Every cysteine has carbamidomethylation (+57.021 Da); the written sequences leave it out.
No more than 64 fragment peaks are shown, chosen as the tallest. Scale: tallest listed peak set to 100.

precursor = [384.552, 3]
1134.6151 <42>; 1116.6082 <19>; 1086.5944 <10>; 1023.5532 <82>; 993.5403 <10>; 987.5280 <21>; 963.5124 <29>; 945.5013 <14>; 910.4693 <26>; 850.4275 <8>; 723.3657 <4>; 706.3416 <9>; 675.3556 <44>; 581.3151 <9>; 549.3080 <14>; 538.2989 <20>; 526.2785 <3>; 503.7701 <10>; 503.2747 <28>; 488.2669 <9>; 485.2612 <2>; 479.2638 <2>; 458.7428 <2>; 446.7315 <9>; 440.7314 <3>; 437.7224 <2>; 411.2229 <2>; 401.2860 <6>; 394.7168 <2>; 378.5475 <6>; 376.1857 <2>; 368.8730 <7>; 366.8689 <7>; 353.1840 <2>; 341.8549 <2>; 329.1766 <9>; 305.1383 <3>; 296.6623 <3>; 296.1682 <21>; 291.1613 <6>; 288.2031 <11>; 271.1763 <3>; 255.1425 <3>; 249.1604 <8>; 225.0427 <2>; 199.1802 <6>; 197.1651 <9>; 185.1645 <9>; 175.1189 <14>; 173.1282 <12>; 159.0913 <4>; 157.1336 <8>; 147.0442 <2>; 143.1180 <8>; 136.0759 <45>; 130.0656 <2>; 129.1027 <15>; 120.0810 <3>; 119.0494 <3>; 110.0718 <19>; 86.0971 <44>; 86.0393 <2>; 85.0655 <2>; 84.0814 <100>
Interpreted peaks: 175.12 y1, 288.20 y2, 401.29 y3, 910.47 y8, 1023.55 y9, 341.85 y9^3, 376.19 b7^2, 271.18 y2-NH3, 446.73 y8-H2O^2, 503.27 y9-H2O^2, 503.77 y9-NH3^2, 378.55 precursor-H2O^3, 84.08 imm K-NH3, 86.10 imm L/I
Putative peptide: KLVSDGLIIR + a calcium ion in place of two protons (+37.947 Da) (site open)
Est. probability: 0.90
Taxon: Verticillium dahliae | Measured neutral mass: 1150.634 Da

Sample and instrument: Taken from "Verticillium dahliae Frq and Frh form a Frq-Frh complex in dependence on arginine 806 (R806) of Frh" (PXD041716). Derived from Verticillium dahliae JR2. Protease: trypsin. Data acquired on Q Exactive HF. Fragment m/z values are singly charged equivalents where a charge could be assigned, and as recorded otherwise.